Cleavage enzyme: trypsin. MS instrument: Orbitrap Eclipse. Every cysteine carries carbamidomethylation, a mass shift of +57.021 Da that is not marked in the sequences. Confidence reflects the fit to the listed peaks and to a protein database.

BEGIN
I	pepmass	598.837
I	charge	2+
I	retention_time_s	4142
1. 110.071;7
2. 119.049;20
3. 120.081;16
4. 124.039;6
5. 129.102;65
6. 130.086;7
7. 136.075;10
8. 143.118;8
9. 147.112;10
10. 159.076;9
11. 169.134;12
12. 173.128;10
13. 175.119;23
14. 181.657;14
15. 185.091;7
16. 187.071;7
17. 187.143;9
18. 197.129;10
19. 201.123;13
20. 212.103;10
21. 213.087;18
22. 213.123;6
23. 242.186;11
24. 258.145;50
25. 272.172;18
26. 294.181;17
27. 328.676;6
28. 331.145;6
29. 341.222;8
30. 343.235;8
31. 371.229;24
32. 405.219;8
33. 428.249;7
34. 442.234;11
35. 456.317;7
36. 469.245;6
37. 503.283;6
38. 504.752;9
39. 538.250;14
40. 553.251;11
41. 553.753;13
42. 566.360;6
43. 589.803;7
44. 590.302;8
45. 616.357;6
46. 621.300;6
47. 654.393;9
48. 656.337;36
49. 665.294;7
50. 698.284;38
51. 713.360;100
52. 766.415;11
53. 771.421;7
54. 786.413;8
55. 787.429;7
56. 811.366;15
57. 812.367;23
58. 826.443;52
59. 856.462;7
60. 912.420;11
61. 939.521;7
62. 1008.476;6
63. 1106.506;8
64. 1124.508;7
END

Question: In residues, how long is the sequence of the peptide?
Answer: Residue count: 12.

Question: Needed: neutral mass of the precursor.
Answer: 1195.659 Da, found by subtracting 1.00728 from the m/z and multiplying the difference by 2.

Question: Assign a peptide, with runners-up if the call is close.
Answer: SGLLIGPTGEPR - 99%

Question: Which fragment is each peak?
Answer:
| m/z | ion |
|---|---|
| 175.119 | y(1)+ |
| 272.172 | y(2)+ |
| 656.337 | y(6)+ |
| 713.360 | y(7)+ |
| 826.443 | y(8)+ |
| 939.521 | y(9)+ |
| 258.145 | b(3)+ |
| 371.229 | b(4)+ |
| 343.235 | a(4)+ |

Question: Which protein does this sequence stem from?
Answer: Uncharacterized protein Rv0897c (Rv0897c, P9WKP7), residues 101 to 112.

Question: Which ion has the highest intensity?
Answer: The identity of the m/z 713.360 peak is y(7)+: the last 7 residues (GPTGEPR), charge 1+.

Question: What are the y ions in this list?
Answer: y1, y2, y6, y7, y8 and y9.

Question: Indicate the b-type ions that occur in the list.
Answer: b3 and b4.